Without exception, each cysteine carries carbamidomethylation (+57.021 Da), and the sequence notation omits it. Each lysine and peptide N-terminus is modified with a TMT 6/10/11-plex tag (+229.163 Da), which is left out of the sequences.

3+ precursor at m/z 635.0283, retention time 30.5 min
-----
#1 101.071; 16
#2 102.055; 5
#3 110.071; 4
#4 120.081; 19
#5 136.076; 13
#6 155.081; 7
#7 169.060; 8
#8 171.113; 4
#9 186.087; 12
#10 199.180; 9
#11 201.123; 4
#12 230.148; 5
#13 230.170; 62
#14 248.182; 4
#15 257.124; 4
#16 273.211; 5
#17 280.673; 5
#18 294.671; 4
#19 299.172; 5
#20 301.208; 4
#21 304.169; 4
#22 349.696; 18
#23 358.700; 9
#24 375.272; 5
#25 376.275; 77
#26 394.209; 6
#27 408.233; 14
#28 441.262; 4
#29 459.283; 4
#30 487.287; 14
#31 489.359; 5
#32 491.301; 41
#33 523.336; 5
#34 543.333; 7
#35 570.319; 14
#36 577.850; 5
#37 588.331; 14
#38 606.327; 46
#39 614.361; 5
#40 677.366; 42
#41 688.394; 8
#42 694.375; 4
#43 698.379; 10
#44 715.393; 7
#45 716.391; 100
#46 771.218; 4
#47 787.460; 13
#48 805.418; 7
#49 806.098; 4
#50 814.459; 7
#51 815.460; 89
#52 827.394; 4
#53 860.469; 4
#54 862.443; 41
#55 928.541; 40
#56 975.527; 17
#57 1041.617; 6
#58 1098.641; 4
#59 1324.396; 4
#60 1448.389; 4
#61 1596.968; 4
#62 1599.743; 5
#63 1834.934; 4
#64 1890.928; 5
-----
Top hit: AWTQVLLGQADDK, 99%
Mods: only the fixed ones
Formula: C80[13C]8H141N19[15N]2O25
Precursor mass error: +0.7 ppm
Explained intensity: 75%
Bond coverage: 12 of 12
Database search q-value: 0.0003
Protein match: Dynein heavy chain, cytosolic (DYNC1H1, F1NKL4)
Protein positions: 927-939
Species: Gallus gallus
Identified fragments:
b4: 716.391
b5: 815.460
y1: 376.275
cleaved tag: 230.170
y3: 606.327
y4: 677.366
y2: 491.301
y6: 862.443
b6: 928.541
y7: 975.527
Q immonium: 101.071
b3: 588.331
b3-H2O: 570.319
b2: 487.287
a5: 787.460
int GQ: 186.087
b4-H2O: 698.379
a4: 688.394
y5: 805.418
y5-H2O^2: 394.209
b7: 1041.617
a1: 273.211
int LGQ: 299.172
b1: 301.208
b8: 1098.641
int LG: 171.113
int GQA: 257.124

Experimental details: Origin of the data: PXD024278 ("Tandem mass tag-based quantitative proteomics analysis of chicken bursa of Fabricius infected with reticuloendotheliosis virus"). The biological source of the sample is Gallus gallus. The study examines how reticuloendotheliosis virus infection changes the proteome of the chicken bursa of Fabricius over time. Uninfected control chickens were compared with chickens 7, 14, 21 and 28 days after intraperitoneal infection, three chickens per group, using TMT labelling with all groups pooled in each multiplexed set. Recorded for this sample: strain: specific-pathogen-free chicken; material: bursa of Fabricius; fraction: 5. Protease: trypsin. Fragmentation was carried out by HCD, with Q Exactive Plus as the instrument.